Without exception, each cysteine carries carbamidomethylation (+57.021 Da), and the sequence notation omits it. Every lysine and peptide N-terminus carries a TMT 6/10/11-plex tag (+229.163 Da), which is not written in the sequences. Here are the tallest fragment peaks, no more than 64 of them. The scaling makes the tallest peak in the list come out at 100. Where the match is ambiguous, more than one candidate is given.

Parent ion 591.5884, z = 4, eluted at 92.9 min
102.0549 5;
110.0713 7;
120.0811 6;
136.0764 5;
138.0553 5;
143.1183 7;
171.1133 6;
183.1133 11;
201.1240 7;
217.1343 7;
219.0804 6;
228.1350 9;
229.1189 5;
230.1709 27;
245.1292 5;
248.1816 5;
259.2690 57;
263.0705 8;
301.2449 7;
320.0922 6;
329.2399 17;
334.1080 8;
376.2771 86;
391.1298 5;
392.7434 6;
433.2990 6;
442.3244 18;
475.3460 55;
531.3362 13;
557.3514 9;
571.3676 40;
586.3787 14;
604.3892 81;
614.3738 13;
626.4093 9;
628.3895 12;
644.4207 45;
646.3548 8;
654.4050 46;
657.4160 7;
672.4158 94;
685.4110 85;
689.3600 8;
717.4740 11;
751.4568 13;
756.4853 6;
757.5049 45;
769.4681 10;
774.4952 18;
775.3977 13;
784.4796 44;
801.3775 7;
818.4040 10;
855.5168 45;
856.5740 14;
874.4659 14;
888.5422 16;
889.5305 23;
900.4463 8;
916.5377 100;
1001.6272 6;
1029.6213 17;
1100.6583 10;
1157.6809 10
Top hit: VIETPFIAGVAM[Oxidation]DGIEVK
Estimated confidence: confident, 99%
Also possible: none in contention
Molecular formula: C102[13C]8H181N21[15N]2O31S
Precursor error: +0.9 ppm
Intensity explained: 65%
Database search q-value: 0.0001
Source protein: Flotillin-like protein FloA (floA, P54466)
Organism: Bacillus subtilis
Stretches of unproven order: V10-M12
Interpreted peaks: 102.0549 is imm(E), 120.0811 is imm(F), 143.1183 is VA-CO internal, 171.1133 is VA internal, 201.1240 is EV-CO internal, 217.1343 is PF-CO internal, 219.0804 is AM[Oxidation] internal, 228.1350 is AGV internal, 229.1189 is EV internal, 230.1709 is cleaved tag, 245.1292 is PF internal, 263.0705 is M[Oxidation]D internal, 301.2449 is a1, 320.0922 is M[Oxidation]DG internal, 329.2399 is b1, 334.1080 is AM[Oxidation]D internal, 376.2771 is y1, 391.1298 is AM[Oxidation]DG internal, 442.3244 is b2, 475.3460 is y2, 571.3676 is b3, 586.3787 is y3-H2O, 604.3892 is y3, 644.4207 is a4, 654.4050 is b4-H2O, 672.4158 is b4, 717.4740 is y4, 751.4568 is b5-H2O, 756.4853 is y5-H2O, 769.4681 is b5, 774.4952 is y5, 888.5422 is a6, 889.5305 is y6, 916.5377 is b6, 1001.6272 is a7, 1029.6213 is b7, 1100.6583 is b8, 1157.6809 is b9

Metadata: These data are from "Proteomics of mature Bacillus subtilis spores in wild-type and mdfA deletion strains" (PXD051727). The sample derives from Bacillus subtilis PY79. Recorded for this sample: strain: PY79; material: mature spores; extract: high pH reversed-phase peptide fraction; fraction: 4. Proteins were proteolysed with trypsin. The mass spectrometer was Orbitrap Fusion.